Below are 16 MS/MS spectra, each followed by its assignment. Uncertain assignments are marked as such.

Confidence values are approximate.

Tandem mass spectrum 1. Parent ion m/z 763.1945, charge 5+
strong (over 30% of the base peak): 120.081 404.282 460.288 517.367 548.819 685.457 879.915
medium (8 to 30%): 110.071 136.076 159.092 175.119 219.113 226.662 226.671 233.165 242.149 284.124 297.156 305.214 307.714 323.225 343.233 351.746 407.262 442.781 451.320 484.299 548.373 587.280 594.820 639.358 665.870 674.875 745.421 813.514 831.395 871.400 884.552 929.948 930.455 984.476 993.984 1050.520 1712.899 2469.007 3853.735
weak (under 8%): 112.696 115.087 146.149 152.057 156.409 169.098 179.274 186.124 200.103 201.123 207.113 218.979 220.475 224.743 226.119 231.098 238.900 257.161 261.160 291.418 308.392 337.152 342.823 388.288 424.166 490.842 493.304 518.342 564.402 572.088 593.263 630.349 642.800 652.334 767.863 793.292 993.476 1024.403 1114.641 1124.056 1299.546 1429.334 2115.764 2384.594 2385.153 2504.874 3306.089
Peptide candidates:
* (tmtpro)-VLPAQATEYAFAFIQVPQDDDARTDAVDSVVR - probable
Marked peaks:
| m/z | ion |
|---|---|
| 175.119 | y1 |
| 460.288 | y4 |
| 745.421 | y7 |
| 594.820 | y11^2 |
| 652.334 | y12^2 |
| 831.395 | y15^2 |
| 879.915 | y16^2 |
| 993.476 | y18^2 |
| 404.282 | b1 |
| 517.367 | b2 |
| 685.457 | b4 |
| 813.514 | b5 |
| 884.552 | b6 |
| 1114.641 | b8 |
| 257.161 | y2-NH3 |
| 871.400 | y16-NH3^2 |
| 984.476 | y18-H2O^2 |
| 169.098 | internal PA |
| 200.103 | internal AQ |
| 219.113 | internal AF |
| 226.119 | internal PQ |
| 231.098 | internal TE |
| 233.165 | internal FI-CO |
| 242.149 | internal IQ |
| 261.160 | internal FI |
| 297.156 | internal PAQ |
| 120.081 | imm F |
| 136.076 | imm Y |
| 305.214 | whole tag |

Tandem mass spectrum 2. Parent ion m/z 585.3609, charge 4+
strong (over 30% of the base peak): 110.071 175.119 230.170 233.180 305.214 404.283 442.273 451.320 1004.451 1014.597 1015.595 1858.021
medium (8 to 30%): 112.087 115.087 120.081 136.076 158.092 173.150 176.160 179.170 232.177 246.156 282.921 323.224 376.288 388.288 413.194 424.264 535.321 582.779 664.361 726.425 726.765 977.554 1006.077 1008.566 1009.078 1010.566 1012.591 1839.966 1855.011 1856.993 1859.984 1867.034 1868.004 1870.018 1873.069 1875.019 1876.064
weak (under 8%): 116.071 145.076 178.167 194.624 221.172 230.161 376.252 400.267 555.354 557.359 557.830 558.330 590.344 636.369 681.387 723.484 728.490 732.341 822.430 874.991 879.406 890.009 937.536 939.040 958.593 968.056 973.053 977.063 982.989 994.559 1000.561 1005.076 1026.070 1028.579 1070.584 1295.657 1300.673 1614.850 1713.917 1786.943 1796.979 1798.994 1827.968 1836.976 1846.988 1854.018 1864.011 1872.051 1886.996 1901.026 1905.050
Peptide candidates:
* (tmtpro)-VMEK(tmtpro)ETEK(tmtpro)K(tmtpro) - probable
Marked peaks:
| m/z | ion |
|---|---|
| 451.320 | y1 |
| 557.359 | y4^2 |
| 968.056 | y8^2 |
| 404.283 | b1 |
| 535.321 | b2 |
| 664.361 | b3 |
| 376.288 | a1 |
| 636.369 | a3 |
| 305.214 | whole tag |

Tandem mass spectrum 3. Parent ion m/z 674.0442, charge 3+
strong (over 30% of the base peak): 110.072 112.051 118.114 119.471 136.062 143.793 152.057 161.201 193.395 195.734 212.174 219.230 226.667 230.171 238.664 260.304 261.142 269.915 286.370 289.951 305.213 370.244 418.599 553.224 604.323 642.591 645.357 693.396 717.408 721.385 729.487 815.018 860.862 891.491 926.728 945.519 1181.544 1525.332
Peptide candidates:
* (tmtpro)-WTELGALDILQMLGR - probable
Marked peaks:
| m/z | ion |
|---|---|
| 604.323 | y5 |
| 717.408 | y6 |
| 945.519 | y8 |
| 721.385 | b3 |
| 891.491 | b5 |
| 693.396 | a3 |
| 305.213 | whole tag |

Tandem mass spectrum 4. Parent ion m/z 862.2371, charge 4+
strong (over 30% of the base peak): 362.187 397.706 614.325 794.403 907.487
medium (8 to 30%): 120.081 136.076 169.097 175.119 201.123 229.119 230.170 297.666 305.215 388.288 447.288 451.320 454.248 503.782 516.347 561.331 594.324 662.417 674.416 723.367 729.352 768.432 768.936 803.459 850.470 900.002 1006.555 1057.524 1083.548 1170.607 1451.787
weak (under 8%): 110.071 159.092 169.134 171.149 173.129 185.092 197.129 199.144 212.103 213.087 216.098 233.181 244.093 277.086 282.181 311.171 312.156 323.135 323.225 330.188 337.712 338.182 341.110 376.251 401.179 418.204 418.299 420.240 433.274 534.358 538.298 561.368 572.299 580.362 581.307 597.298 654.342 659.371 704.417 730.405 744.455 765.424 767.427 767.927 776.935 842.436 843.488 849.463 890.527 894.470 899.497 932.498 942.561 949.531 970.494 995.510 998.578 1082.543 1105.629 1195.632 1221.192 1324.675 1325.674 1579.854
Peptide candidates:
* (tmtpro)-AAM(ox)EALVVEVTK(tmtpro)QPAIISQLDPVNER - secure
Marked peaks:
| m/z | ion |
|---|---|
| 175.119 | y1 |
| 418.204 | y3 |
| 614.325 | y5 |
| 729.352 | y6 |
| 842.436 | y7 |
| 970.494 | y8 |
| 1057.524 | y9 |
| 1170.607 | y10 |
| 1451.787 | y13 |
| 1579.854 | y14 |
| 376.251 | b1 |
| 447.288 | b2 |
| 594.324 | b3 |
| 723.367 | b4 |
| 794.403 | b5 |
| 907.487 | b6 |
| 1006.555 | b7 |
| 1105.629 | b8 |
| 401.179 | y3-NH3 |
| 597.298 | y5-NH3 |
| 659.371 | b4-CH4SO |
| 730.405 | b5-CH4SO |
| 843.488 | b6-CH4SO |
| 942.561 | b7-CH4SO |
| 282.181 | internal PAI |
| 311.171 | internal PVN |
| 312.156 | internal DPV |
| 662.417 | internal TK(tmtpro)Q |
| 305.215 | whole tag |

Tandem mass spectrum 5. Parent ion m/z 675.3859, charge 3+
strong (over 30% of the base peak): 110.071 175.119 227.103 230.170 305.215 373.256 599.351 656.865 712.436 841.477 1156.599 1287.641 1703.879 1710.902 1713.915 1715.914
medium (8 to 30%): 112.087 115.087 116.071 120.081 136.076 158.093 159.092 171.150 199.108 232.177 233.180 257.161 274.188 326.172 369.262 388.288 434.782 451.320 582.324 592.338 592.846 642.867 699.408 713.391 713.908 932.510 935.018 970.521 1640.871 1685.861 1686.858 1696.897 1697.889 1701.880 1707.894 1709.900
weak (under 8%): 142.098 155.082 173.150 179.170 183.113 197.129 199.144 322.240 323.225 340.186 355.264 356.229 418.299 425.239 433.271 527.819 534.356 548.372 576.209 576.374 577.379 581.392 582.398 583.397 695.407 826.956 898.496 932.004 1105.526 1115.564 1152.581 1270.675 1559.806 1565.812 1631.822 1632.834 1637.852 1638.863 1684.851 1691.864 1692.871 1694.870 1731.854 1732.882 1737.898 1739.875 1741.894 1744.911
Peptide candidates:
* (tmtpro)-K(tmtpro)MWEELPEVVR - secure
Marked peaks:
| m/z | ion |
|---|---|
| 175.119 | y1 |
| 274.188 | y2 |
| 373.256 | y3 |
| 599.351 | y5 |
| 712.436 | y6 |
| 841.477 | y7 |
| 970.521 | y8 |
| 1156.599 | y9 |
| 1287.641 | y10 |
| 369.262 | b1^2 |
| 434.782 | b2^2 |
| 527.819 | b3^2 |
| 592.338 | b4^2 |
| 656.865 | b5^2 |
| 158.093 | y1-NH3 |
| 257.161 | y2-NH3 |
| 356.229 | y3-NH3 |
| 582.324 | y5-NH3 |
| 695.407 | y6-NH3 |
| 326.172 | internal PEV |
| 340.186 | internal ELP |
| 425.239 | internal PEVV |
| 576.209 | internal MWEE |
| 112.087 | imm R-NH3 |
| 159.092 | imm W |
| 305.215 | whole tag |
| 592.846 | b4^2 M+1 |

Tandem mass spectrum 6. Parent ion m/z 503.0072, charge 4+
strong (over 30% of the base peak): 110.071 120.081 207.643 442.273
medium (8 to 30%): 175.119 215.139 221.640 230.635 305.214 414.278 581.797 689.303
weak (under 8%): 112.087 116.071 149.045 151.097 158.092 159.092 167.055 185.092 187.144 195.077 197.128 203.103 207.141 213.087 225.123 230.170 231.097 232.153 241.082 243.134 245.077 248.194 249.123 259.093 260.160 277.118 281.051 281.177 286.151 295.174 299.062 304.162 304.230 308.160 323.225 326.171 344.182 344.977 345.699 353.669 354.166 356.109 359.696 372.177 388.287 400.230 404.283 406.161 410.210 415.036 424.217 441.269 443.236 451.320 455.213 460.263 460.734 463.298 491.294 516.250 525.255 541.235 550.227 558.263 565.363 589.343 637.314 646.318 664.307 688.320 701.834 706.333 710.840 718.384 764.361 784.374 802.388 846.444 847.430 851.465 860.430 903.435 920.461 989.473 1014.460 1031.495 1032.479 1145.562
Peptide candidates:
* (tmtpro)-HFEELETIMDRER - secure
Marked peaks:
| m/z | ion |
|---|---|
| 175.119 | y1 |
| 304.162 | y2 |
| 460.263 | y3 |
| 230.635 | y3^2 |
| 706.333 | y5 |
| 353.669 | y5^2 |
| 410.210 | y6^2 |
| 920.461 | y7 |
| 460.734 | y7^2 |
| 525.255 | y8^2 |
| 581.797 | y9^2 |
| 646.318 | y10^2 |
| 710.840 | y11^2 |
| 784.374 | y12^2 |
| 442.273 | b1 |
| 221.640 | b1^2 |
| 589.343 | b2 |
| 295.174 | b2^2 |
| 718.384 | b3 |
| 359.696 | b3^2 |
| 847.430 | b4 |
| 424.217 | b4^2 |
| 158.092 | y1-NH3 |
| 286.151 | y2-H2O |
| 443.236 | y3-NH3 |
| 558.263 | y4-NH3 |
| 688.320 | y5-H2O |
| 689.303 | y5-NH3 |
| 802.388 | y6-NH3 |
| 903.435 | y7-NH3 |
| 1031.495 | y8-H2O |
| 1032.479 | y8-NH3 |
| 516.250 | y8-H2O^2 |
| 1145.562 | y9-NH3 |
| 637.314 | y10-H2O^2 |
| 701.834 | y11-H2O^2 |
| 414.278 | a1 |
| 187.144 | internal TI-CO |
| 197.128 | internal TI-H2O |
| 203.103 | internal ET-CO |
| 213.087 | internal ET-H2O |
| 215.139 | internal TI |
| 225.123 | internal EL-H2O |
| 231.097 | internal ET |
| 241.082 | internal EE-H2O |
| 243.134 | internal EL |
| 249.123 | internal FE-CO |
| 259.093 | internal EE |
| 277.118 | internal FE |
| 326.171 | internal LET-H2O |
| 344.182 | internal LET |
| 354.166 | internal EEL-H2O |
| 372.177 | internal EEL |
| 406.161 | internal FEE |
| 110.071 | imm H |
| 112.087 | imm R-NH3 |
| 120.081 | imm F |
| 305.214 | whole tag |

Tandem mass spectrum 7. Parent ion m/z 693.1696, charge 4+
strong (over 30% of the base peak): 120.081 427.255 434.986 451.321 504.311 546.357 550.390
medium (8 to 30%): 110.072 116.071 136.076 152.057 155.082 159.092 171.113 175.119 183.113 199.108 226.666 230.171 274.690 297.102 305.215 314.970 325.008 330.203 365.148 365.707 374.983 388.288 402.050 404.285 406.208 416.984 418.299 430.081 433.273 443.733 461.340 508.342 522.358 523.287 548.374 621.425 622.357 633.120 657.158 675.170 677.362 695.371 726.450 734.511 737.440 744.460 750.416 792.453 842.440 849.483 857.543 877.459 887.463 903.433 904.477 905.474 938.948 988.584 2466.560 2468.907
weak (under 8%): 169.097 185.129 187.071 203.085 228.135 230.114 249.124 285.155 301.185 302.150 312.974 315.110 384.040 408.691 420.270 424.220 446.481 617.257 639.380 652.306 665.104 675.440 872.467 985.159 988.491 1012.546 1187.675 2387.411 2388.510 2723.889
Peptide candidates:
* (tmtpro)-QLPTLMAQPPQTVVQVLAVK(tmtpro) - secure
Marked peaks:
| m/z | ion |
|---|---|
| 451.321 | y1 |
| 550.390 | y2 |
| 621.425 | y3 |
| 734.511 | y4 |
| 433.273 | b1 |
| 546.357 | b2 |
| 744.460 | b4 |
| 857.543 | b5 |
| 988.584 | b6 |
| 1187.675 | b8 |
| 726.450 | b4-H2O |
| 305.215 | whole tag |

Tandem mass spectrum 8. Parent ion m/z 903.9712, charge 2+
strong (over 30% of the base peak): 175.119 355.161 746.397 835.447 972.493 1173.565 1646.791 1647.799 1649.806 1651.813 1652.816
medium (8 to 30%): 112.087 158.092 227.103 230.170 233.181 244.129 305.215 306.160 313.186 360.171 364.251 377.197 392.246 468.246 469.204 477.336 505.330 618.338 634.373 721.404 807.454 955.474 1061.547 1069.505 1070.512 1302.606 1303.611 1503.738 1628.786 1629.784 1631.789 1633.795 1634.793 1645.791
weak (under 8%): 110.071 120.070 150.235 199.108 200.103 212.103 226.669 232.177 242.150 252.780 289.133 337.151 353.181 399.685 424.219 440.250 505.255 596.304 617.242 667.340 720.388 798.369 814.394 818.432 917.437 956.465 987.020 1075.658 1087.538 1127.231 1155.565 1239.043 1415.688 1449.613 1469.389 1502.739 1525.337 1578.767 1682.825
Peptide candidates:
* (tmtpro)-SLESNPEQLQAMR - secure
Marked peaks:
| m/z | ion |
|---|---|
| 175.119 | y1 |
| 306.160 | y2 |
| 377.197 | y3 |
| 505.255 | y4 |
| 618.338 | y5 |
| 746.397 | y6 |
| 972.493 | y8 |
| 1173.565 | y10 |
| 1302.606 | y11 |
| 1415.688 | y12 |
| 392.246 | b1 |
| 505.330 | b2 |
| 634.373 | b3 |
| 721.404 | b4 |
| 835.447 | b5 |
| 1061.547 | b7 |
| 158.092 | y1-NH3 |
| 289.133 | y2-NH3 |
| 360.171 | y3-NH3 |
| 955.474 | y8-NH3 |
| 1069.505 | y9-NH3 |
| 1155.565 | y10-H2O |
| 364.251 | a1 |
| 477.336 | a2 |
| 807.454 | a5 |
| 313.186 | internal LQA |
| 337.151 | internal PEQ-H2O |
| 355.161 | internal PEQ |
| 468.246 | internal PEQL |
| 469.204 | internal NPEQ |
| 596.304 | internal PEQLQ |
| 667.340 | internal PEQLQA |
| 112.087 | imm R-NH3 |
| 305.215 | whole tag |
| 1070.512 | y9-NH3 M+1 |
| 1303.611 | y11 M+1 |

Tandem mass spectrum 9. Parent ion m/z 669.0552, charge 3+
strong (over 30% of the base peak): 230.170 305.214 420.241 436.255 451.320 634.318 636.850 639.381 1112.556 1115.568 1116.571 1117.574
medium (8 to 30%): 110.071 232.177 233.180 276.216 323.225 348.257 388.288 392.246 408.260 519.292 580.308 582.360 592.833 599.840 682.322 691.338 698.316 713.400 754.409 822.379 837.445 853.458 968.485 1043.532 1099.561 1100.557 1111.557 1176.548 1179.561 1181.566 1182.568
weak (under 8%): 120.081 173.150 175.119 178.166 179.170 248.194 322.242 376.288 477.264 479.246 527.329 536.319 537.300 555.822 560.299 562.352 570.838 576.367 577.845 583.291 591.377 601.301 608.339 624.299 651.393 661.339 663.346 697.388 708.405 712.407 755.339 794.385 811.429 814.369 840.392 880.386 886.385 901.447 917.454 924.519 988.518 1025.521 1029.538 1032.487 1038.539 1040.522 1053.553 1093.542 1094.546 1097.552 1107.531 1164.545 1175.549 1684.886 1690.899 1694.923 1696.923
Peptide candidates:
* (tmtpro)-SQK(tmtpro)EINDMK(tmtpro) - probable
Marked peaks:
| m/z | ion |
|---|---|
| 451.320 | y1 |
| 582.360 | y2 |
| 697.388 | y3 |
| 811.429 | y4 |
| 924.519 | y5 |
| 1053.553 | y6 |
| 392.246 | b1 |
| 712.407 | b7^2 |
| 305.214 | whole tag |

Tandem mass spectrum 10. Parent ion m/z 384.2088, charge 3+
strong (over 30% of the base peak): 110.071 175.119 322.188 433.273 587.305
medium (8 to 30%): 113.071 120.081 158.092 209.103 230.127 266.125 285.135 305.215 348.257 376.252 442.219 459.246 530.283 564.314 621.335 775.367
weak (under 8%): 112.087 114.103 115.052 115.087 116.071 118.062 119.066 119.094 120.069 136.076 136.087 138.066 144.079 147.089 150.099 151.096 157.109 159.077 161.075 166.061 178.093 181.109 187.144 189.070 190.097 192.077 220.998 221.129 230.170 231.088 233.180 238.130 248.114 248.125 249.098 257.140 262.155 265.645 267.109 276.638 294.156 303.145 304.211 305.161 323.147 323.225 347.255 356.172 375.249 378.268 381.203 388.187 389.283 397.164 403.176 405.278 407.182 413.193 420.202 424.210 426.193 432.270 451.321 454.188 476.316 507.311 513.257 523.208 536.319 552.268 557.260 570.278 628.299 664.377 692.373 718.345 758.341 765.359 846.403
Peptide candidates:
* (tmtpro)-AGMGAHFR - secure
Marked peaks:
| m/z | ion |
|---|---|
| 175.119 | y1 |
| 322.188 | y2 |
| 459.246 | y3 |
| 230.127 | y3^2 |
| 530.283 | y4 |
| 265.645 | y4^2 |
| 587.305 | y5 |
| 294.156 | y5^2 |
| 718.345 | y6 |
| 775.367 | y7 |
| 388.187 | y7^2 |
| 376.252 | b1 |
| 433.273 | b2 |
| 564.314 | b3 |
| 621.335 | b4 |
| 692.373 | b5 |
| 157.109 | y1-H2O |
| 158.092 | y1-NH3 |
| 305.161 | y2-NH3 |
| 442.219 | y3-NH3 |
| 513.257 | y4-NH3 |
| 570.278 | y5-NH3 |
| 758.341 | y7-NH3 |
| 348.257 | a1 |
| 405.278 | a2 |
| 536.319 | a3 |
| 664.377 | a5 |
| 161.075 | internal GM-CO |
| 181.109 | internal AH-CO |
| 189.070 | internal GM |
| 209.103 | internal AH |
| 257.140 | internal HF-CO |
| 266.125 | internal GAH |
| 285.135 | internal HF |
| 356.172 | internal AHF |
| 397.164 | internal MGAH |
| 413.193 | internal GAHF |
| 110.071 | imm H |
| 112.087 | imm R-NH3 |
| 120.081 | imm F |
| 305.215 | whole tag |

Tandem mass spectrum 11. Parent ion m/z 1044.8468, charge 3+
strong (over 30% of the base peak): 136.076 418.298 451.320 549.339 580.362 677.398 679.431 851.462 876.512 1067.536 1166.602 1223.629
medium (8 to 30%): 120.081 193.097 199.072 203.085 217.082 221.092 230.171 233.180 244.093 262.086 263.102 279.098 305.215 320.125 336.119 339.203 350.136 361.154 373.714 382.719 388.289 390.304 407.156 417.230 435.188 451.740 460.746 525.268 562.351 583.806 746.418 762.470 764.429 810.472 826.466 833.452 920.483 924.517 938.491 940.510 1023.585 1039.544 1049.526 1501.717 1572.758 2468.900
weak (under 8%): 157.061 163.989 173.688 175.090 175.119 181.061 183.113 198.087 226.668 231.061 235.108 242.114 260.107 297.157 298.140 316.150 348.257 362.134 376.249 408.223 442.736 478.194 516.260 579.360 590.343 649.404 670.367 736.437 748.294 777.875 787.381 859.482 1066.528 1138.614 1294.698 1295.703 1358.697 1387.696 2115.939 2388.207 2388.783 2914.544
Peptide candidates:
* (tmtpro)-IMQSSSEVGYDAM(ox)AGDFVNMVEK(tmtpro) - favoured
* (tmtpro)-IMQSSSEVGYDAMAGDFVNM(ox)VEK(tmtpro) - outside chance
Localization is not certain.
Marked peaks, assuming the first:
| m/z | ion |
|---|---|
| 451.320 | y1 |
| 580.362 | y2 |
| 679.431 | y3 |
| 810.472 | y4 |
| 924.517 | y5 |
| 1023.585 | y6 |
| 418.298 | b1 |
| 549.339 | b2 |
| 677.398 | b3 |
| 764.429 | b4 |
| 851.462 | b5 |
| 938.491 | b6 |
| 1067.536 | b7 |
| 1166.602 | b8 |
| 1223.629 | b9 |
| 1501.717 | b11 |
| 1572.758 | b12 |
| 562.351 | y2-H2O |
| 746.418 | b4-H2O |
| 833.452 | b5-H2O |
| 920.483 | b6-H2O |
| 1049.526 | b7-H2O |
| 390.304 | a1 |
| 649.404 | a3 |
| 736.437 | a4 |
| 1039.544 | a7 |
| 1138.614 | a8 |
| 193.097 | internal GY-CO |
| 199.072 | internal SE-H2O |
| 217.082 | internal SE |
| 221.092 | internal GY |
| 235.108 | internal DF-CO |
| 244.093 | internal AGD |
| 260.107 | internal MQ |
| 263.102 | internal DF |
| 279.098 | internal YD |
| 298.140 | internal SEV-H2O |
| 316.150 | internal SEV |
| 320.125 | internal GDF |
| 336.119 | internal GYD |
| 350.136 | internal YDA |
| 407.156 | internal GYDA |
| 435.188 | internal VGYD |
| 120.081 | imm F |
| 136.076 | imm Y |
| 305.215 | whole tag |

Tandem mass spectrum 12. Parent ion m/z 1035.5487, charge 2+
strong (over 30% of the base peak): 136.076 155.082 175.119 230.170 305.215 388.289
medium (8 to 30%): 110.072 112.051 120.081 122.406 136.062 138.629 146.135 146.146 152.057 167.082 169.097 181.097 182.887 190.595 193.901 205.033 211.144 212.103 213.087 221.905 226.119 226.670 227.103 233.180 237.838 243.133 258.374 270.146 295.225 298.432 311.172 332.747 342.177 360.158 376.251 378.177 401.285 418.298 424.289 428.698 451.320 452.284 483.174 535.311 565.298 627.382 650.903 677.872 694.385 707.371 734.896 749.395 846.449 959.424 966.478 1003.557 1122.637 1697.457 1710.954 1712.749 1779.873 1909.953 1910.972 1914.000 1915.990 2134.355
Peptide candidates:
* (tmtpro)-FQNMLEFQTPELLR - probable
Marked peaks:
| m/z | ion |
|---|---|
| 175.119 | y1 |
| 401.285 | y3 |
| 627.382 | y5 |
| 1003.557 | y8 |
| 452.284 | b1 |
| 694.385 | b3 |
| 424.289 | a1 |
| 120.081 | imm F |
| 305.215 | whole tag |

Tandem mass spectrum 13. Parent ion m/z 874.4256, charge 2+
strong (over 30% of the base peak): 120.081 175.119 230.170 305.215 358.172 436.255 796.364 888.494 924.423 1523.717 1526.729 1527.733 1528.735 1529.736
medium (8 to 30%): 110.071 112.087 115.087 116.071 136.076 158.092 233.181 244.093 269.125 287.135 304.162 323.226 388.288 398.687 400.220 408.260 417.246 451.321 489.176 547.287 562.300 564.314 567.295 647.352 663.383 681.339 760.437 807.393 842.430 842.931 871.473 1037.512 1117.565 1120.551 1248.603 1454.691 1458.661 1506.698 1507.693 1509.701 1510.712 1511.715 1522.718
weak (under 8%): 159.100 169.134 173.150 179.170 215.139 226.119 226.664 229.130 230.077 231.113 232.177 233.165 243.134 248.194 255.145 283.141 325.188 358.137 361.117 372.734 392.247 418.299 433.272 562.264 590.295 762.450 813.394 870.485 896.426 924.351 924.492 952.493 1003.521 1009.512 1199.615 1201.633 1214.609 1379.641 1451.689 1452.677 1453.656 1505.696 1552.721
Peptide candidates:
* (tmtpro)-MMNDQLM(ox)FLER - secure
Marked peaks:
| m/z | ion |
|---|---|
| 175.119 | y1 |
| 304.162 | y2 |
| 417.246 | y3 |
| 564.314 | y4 |
| 952.493 | y7 |
| 436.255 | b1 |
| 567.295 | b2 |
| 681.339 | b3 |
| 796.364 | b4 |
| 924.423 | b5 |
| 1037.512 | b6 |
| 158.092 | y1-NH3 |
| 287.135 | y2-NH3 |
| 400.220 | y3-NH3 |
| 547.287 | y4-NH3 |
| 647.352 | y5-CH4SO |
| 760.437 | y6-CH4SO |
| 888.494 | y7-CH4SO |
| 1003.521 | y8-CH4SO |
| 1117.565 | y9-CH4SO |
| 1248.603 | y10-CH4SO |
| 1120.551 | b7-CH4SO |
| 408.260 | a1 |
| 896.426 | a5 |
| 1009.512 | a6 |
| 842.430 | precursor-CH4SO^2 |
| 358.137 | internal NDQ |
| 361.117 | internal MND |
| 489.176 | internal MNDQ |
| 112.087 | imm R-NH3 |
| 120.081 | imm F |
| 305.215 | whole tag |
| 842.931 | precursor-CH4SO^2 M+1 |

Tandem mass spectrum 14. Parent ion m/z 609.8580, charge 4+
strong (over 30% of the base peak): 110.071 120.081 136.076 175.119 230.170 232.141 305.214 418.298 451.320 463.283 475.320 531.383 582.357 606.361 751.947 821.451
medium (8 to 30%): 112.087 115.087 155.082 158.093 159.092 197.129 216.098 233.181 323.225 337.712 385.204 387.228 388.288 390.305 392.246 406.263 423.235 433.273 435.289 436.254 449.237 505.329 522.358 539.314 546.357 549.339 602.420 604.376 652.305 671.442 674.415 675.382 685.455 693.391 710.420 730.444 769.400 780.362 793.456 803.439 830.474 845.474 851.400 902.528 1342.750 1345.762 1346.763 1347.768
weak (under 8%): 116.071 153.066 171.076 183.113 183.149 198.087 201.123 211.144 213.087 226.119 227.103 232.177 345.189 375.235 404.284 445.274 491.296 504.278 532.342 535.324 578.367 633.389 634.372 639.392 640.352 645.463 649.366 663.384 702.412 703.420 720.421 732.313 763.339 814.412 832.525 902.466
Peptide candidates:
* (tmtpro)-LGMSQIPQK(tmtpro)DLLETVR - secure
Marked peaks:
| m/z | ion |
|---|---|
| 175.119 | y1 |
| 375.235 | y3 |
| 504.278 | y4 |
| 730.444 | y6 |
| 845.474 | y7 |
| 423.235 | y7^2 |
| 639.392 | y8^2 |
| 703.420 | y9^2 |
| 751.947 | y10^2 |
| 418.298 | b1 |
| 475.320 | b2 |
| 606.361 | b3 |
| 693.391 | b4 |
| 821.451 | b5 |
| 158.093 | y1-NH3 |
| 675.382 | b4-H2O |
| 803.439 | b5-H2O |
| 390.305 | a1 |
| 578.367 | a3 |
| 793.456 | a5 |
| 112.087 | imm R-NH3 |
| 305.214 | whole tag |

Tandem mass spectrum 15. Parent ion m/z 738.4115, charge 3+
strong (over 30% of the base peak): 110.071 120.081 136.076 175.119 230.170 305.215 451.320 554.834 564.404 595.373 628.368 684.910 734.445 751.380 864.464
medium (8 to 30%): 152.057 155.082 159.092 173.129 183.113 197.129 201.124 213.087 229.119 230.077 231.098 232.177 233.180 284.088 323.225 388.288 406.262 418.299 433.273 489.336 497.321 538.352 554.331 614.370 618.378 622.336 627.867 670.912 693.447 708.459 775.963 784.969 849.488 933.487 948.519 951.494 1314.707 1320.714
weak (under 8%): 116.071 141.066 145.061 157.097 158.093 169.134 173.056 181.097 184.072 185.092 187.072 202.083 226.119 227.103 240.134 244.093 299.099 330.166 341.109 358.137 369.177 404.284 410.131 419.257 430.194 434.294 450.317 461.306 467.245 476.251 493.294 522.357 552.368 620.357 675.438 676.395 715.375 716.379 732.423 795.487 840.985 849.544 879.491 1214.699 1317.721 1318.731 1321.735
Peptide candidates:
* (tmtpro)-TSEEISLNDAGVELK(tmtpro) - secure
Marked peaks:
| m/z | ion |
|---|---|
| 451.320 | y1 |
| 564.404 | y2 |
| 693.447 | y3 |
| 849.544 | y5 |
| 406.262 | b1 |
| 493.294 | b2 |
| 622.336 | b3 |
| 751.380 | b4 |
| 864.464 | b5 |
| 951.494 | b6 |
| 434.294 | y1-NH3 |
| 675.438 | y3-H2O |
| 933.487 | b6-H2O |
| 244.093 | internal DAG |
| 330.166 | internal EIS |
| 358.137 | internal NDAG |
| 430.194 | internal SLND |
| 305.215 | whole tag |

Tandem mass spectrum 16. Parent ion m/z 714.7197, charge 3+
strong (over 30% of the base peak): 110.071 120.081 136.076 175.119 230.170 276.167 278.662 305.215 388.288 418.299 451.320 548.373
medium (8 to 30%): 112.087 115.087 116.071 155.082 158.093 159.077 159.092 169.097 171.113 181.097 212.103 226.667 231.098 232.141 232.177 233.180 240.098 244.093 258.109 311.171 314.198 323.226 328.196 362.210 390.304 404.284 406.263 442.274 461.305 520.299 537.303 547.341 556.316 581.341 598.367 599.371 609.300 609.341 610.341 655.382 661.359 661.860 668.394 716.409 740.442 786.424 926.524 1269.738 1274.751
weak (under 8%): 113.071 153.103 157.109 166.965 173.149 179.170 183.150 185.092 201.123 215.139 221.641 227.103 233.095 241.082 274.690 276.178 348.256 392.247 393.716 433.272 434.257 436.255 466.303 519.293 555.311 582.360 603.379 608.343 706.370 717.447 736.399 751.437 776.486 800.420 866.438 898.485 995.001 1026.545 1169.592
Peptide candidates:
* (tmtpro)-HNVMISTEWAAPNVLR - secure
Marked peaks:
| m/z | ion |
|---|---|
| 175.119 | y1 |
| 598.367 | y5 |
| 740.442 | y7 |
| 926.524 | y8 |
| 442.274 | b1 |
| 221.641 | b1^2 |
| 556.316 | b2 |
| 278.662 | b2^2 |
| 655.382 | b3 |
| 328.196 | b3^2 |
| 786.424 | b4 |
| 393.716 | b4^2 |
| 157.109 | y1-H2O |
| 158.093 | y1-NH3 |
| 581.341 | y5-NH3 |
| 362.210 | y7-NH3^2 |
| 311.171 | internal PNV |
| 110.071 | imm H |
| 112.087 | imm R-NH3 |
| 159.092 | imm W |
| 305.215 | whole tag |

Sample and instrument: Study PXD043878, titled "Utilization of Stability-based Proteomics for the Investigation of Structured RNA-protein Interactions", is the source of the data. Origin (species): Homo sapiens. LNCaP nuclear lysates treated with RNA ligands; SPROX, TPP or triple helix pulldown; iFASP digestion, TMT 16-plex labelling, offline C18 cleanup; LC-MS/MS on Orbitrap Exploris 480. Protein digestion was performed with trypsin. How were the spectra acquired? On Orbitrap Exploris 480, using HCD.